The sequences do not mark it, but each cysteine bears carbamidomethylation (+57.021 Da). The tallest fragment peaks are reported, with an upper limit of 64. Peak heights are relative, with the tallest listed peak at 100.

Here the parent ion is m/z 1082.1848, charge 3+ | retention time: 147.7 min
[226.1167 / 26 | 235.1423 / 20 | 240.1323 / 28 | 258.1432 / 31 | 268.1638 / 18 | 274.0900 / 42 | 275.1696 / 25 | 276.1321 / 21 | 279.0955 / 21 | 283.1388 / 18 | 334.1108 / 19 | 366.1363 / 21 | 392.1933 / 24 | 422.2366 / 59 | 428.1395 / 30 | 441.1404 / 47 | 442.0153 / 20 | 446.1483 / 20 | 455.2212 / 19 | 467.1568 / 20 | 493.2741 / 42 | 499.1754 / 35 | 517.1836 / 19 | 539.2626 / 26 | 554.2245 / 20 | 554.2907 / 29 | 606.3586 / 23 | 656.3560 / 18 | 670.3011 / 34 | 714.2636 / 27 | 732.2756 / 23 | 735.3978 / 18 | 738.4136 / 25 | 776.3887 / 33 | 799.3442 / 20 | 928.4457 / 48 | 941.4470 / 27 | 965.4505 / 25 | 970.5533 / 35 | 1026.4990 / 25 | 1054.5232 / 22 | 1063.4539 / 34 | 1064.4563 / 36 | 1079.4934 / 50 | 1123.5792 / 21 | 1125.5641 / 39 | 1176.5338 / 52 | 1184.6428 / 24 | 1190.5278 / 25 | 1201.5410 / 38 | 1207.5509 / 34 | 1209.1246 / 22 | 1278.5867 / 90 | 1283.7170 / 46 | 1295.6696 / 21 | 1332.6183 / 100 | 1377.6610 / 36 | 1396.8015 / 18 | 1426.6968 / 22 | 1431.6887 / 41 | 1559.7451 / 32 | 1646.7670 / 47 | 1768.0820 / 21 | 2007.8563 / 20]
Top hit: LAPANTAVCQVIGMYDYVAQNDDELAFQK, probability 0.99
Calculated monoisotopic mass: 3243.5217 Da; Source protein: Intersectin 1 (ITSN1, A0A671WMD2); Location: 1219-1247; Residues whose order the peaks leave open: L1-V8, C9-Q10, I12-G13, Y15-Y17, Q28-K29
Marked peaks:
int(APA): 240.1323
y2-17: 258.1432
y2: 275.1696
int(PAN): 283.1388
y3: 422.2366
int(PANTA): 455.2212
int(GMYD): 467.1568
y4: 493.2741
int(PANTAV): 554.2907
y5: 606.3586
y6: 735.3978
b8: 738.4136
y8: 965.4505
b10: 1026.4990
y9: 1079.4934
b11: 1125.5641
y10-17: 1190.5278
y10: 1207.5509
y11: 1278.5867
b13: 1295.6696
y12: 1377.6610
b14: 1426.6968
Apparently also in the isolation window: DDNTASGAVGVLTYEMFNMK [z=2] - y3 392.1933, b4 446.1483, b5 517.1836, y4 539.2626, y5 670.3011, b8 732.2756, y6 799.3442, y8 1063.4539, y9 1176.5338, y11 1332.6183, y12 1431.6887, y14 1559.7451

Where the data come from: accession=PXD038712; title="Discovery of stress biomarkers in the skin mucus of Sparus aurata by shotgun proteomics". Organism of origin: Sparus aurata. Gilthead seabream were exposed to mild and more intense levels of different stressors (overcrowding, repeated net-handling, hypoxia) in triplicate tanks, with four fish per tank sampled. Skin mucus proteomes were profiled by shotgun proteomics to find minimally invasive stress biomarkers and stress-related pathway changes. Sample conditions: material: skin mucus; treatment: hypoxia. Digestion was done with trypsin. Instrument for these spectra: Q Exactive.